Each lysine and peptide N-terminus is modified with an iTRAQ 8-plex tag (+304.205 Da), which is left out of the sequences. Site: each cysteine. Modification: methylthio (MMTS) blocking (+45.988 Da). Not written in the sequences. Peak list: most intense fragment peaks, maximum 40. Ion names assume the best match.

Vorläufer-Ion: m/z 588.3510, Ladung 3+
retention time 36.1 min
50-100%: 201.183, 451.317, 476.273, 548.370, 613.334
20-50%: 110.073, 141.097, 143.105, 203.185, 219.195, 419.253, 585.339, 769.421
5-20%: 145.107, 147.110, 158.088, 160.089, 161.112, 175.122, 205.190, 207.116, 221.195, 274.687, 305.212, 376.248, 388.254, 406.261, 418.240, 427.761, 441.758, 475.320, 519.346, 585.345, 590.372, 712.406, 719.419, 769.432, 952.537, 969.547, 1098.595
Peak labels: y2 (548.370), b2 (476.273), b3 (613.334), y1 (451.317), imm(H) (110.073), b5 (769.421), a3 (585.339), b1 (419.253), cleaved tag (305.212), b4 (712.406), b6++ (441.758), y2++ (274.687), b7 (969.547), b8-H2O (1098.595)
Matches:
1. NGHVGISFVPK [very strong]
PTMs: only the fixed ones
Explained intensity: 55%
Backbone bonds with an ion: 9 of 10
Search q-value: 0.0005
Protein match: Filamin-A (FLNA, P21333)
Location: 2004-2014
Organism: Homo sapiens
Neutral mass: 1762.031 Da
Order not fixed by the main ion series: F8-V9

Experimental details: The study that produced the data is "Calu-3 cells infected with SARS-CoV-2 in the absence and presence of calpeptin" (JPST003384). organism=Homo sapiens. Sample conditions: strain: Calu-3; material: cells. Enzyme: trypsin. Which instrument? TripleTOF 5600.